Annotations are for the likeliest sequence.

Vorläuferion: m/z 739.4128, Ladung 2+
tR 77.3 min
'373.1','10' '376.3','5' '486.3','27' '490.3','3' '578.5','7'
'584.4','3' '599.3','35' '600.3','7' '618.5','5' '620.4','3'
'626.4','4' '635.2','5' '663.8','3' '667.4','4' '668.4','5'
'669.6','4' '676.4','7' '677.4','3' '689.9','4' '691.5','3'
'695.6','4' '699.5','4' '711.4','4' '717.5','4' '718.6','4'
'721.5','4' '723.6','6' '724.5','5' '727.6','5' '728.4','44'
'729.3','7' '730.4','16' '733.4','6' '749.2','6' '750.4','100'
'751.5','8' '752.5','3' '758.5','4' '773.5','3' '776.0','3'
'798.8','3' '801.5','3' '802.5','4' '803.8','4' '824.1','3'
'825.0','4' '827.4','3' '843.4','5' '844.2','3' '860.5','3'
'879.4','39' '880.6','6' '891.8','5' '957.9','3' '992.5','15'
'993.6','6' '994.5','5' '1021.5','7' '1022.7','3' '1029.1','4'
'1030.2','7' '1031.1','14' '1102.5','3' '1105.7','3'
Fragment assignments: y1 376.3, y4 750.4, y5 879.4, y6 992.5, b2 486.3, b3 599.3, b4 728.4, b5 843.4, b7 1102.5, y4-NH3 733.4, b4-NH3 711.4, prec-H2O 2+ 730.4, b3 isotope 600.3, b4 isotope 729.3, y4 isotope 751.5, b5 isotope 844.2, y5 isotope 880.6, y6 isotope 993.6
Proposed sequence: [+229.1629]-QQLEDMQK[+229.1629] - fairly confident, 90%
Theoretical neutral mass: 1476.8012 Da
Intensity explained: 62%
Bonds covered: 5 of 7
From protein: Prospero homeobox protein 1 (Prox1, P48437)
Location: 241-248
Protein's organism: Mus musculus
Precursor neutral mass: 1476.811 Da
Residues whose order the peaks leave open: Q1-Q2, M6-Q7

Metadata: The sample analysed here came from Mus musculus. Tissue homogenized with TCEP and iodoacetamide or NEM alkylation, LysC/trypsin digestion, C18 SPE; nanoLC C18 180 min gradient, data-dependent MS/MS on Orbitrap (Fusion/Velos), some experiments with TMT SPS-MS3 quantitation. The proteins had been digested by trypsin. Data were collected with CID fragmentation on LTQ Orbitrap Velos. Fragment m/z values are accurate only to about 0.5.